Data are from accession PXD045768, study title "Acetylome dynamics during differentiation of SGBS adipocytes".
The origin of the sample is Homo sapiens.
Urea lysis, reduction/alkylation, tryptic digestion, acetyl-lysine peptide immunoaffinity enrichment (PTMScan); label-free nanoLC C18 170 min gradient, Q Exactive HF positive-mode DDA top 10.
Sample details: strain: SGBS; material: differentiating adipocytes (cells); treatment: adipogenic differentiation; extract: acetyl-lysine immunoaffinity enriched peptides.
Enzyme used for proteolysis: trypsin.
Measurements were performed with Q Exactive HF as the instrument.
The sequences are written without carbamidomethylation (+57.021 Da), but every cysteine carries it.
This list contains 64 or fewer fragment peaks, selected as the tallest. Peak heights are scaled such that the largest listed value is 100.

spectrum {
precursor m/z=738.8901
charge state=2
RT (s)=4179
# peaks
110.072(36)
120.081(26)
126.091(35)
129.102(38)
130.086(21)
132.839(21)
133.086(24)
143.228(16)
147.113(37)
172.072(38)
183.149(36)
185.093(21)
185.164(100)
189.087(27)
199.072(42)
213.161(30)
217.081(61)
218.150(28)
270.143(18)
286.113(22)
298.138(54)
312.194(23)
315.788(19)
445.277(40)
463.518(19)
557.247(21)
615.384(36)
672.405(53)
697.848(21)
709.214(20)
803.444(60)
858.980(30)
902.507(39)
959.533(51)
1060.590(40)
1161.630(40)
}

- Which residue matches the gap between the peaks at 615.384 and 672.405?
  The peaks are 57.021 apart, matching glycine (G) with residue mass 57.021.

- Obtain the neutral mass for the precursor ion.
  First m/z − 1.00728, then × 2: 1475.766 Da.

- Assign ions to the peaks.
    147.11 y1 +K
  218.15 y2 +A
  445.28 y4 +NL
  615.38 y6 +AV
  672.41 y7 +G
  803.44 y8 +M
  902.51 y9 +V
  959.53 y10 +G
  1060.59 y11 +T
  1161.63 y12 +T
  217.08 b2 +DT
  129.10 y1-H2O
  130.09 y1-NH3
  199.07 b2-H2O
  298.14 b3-H2O
  189.09 a2

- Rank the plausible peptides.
  DTVTTGVMGAVNLAK - 0.99

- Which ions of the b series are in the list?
  b2.